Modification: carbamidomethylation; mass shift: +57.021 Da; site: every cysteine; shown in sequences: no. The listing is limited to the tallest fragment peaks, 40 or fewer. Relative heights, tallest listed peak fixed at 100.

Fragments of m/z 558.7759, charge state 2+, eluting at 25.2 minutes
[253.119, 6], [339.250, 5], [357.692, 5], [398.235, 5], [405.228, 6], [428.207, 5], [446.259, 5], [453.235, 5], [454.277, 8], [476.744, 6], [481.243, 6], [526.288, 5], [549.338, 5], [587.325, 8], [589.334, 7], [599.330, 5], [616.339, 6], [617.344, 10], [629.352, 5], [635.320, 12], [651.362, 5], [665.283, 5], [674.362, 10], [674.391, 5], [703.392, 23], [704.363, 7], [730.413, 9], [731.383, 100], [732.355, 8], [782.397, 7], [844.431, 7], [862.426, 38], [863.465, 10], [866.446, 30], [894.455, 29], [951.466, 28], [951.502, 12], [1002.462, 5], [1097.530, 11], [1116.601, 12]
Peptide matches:
- RPLSYGGYGF (99%)
Modifications: none; Error: -2.5 ppm; Protein: Keratin-associated protein 19-4 (Krtap19-4, Q925H7); Residues: 71-80; Organism: Mus musculus; Cleavage: one end was not made by the enzyme
What each peak is: 731.383 b7, 866.446 a8, 894.455 b8, 951.466 b9, 703.392 a7, 674.362 b6, 617.344 b5, 454.277 b4, 599.330 b5-H2O, 339.250 a3

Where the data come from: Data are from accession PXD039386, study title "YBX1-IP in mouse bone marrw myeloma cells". The sample comes from Mus musculus. Proteins interacting with YBX1 were immunoprecipitated from total lysate of mouse bone marrow myeloma cells using a YBX1 antibody and identified by mass spectrometry. Conditions of this sample: material: bone marrow myeloma cells; treatment: immunoprecipitation with anti-YBX1 antibody; extract: YBX1 immunoprecipitate, in-gel trypsin digest. Enzyme: trypsin. The spectra come from Q Exactive HF, and fragmentation was by CID.